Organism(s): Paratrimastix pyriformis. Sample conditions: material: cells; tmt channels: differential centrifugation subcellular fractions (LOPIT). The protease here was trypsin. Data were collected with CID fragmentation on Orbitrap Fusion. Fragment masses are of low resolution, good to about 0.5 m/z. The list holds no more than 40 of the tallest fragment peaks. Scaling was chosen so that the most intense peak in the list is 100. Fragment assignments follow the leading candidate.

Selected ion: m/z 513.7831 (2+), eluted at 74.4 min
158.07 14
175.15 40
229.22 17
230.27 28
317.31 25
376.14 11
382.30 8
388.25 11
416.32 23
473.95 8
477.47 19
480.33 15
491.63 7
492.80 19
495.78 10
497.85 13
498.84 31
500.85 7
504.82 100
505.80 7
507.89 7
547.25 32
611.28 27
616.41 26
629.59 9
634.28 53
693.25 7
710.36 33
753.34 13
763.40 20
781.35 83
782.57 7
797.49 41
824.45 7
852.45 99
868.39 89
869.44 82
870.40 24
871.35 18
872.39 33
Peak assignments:
  175.15 y1
  480.33 y4
  611.28 y5
  710.36 y6
  317.31 b1
  416.32 b2
  547.25 b3
  634.28 b4
  781.35 b5
  852.45 b6
  158.07 y1-NH3
  229.22 y2-NH3
  376.14 y3-NH3
  693.25 y6-NH3
  616.41 b4-H2O
  763.40 b5-H2O
  388.25 a2
  824.45 a6
  504.82 p-H2O(2+)
Leading candidate: (+229.16)-SVMSFAR (99%)
Mods: a TMT 6/10/11-plex tag on the N-terminus; Elemental formula: C42[13C]4H76N11[15N]O12S; Monoisotopic mass: 1025.5531 Da; Backbone bonds with an ion: 6 of 6; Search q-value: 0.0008; From protein: Thioredoxin domain-containing protein (PAPYR_5642, A0ABQ8UJS3); Position in protein: 134-140; Precursor neutral mass: 1025.552 Da